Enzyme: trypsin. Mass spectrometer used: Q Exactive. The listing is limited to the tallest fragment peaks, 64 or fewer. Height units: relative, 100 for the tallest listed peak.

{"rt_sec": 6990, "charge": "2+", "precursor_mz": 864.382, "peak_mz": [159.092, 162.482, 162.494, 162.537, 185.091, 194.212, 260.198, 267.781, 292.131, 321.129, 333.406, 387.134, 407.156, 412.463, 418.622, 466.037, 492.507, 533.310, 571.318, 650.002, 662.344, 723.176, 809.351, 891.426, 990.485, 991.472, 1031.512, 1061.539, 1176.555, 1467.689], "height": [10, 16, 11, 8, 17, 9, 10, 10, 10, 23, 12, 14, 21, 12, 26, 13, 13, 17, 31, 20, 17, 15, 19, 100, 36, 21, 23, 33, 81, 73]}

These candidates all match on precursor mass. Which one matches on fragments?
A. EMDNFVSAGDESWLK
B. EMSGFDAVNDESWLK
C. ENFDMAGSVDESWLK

(B)
Ion matches (b and y): 4 for A, 8 for B and 3 for C.

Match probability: 99%
Fragment assignments:
260.198 → y2 +LK
533.310 → y4 +SW
662.344 → y5 +E
891.426 → y7 +ND
990.485 → y8 +V
1061.539 → y9 +A
1176.555 → y10 +D
1467.689 → y13 +SGF
387.134 → b4-H2O
292.131 → int. SGF
407.156 → int. SGFD
159.092 → imm(W)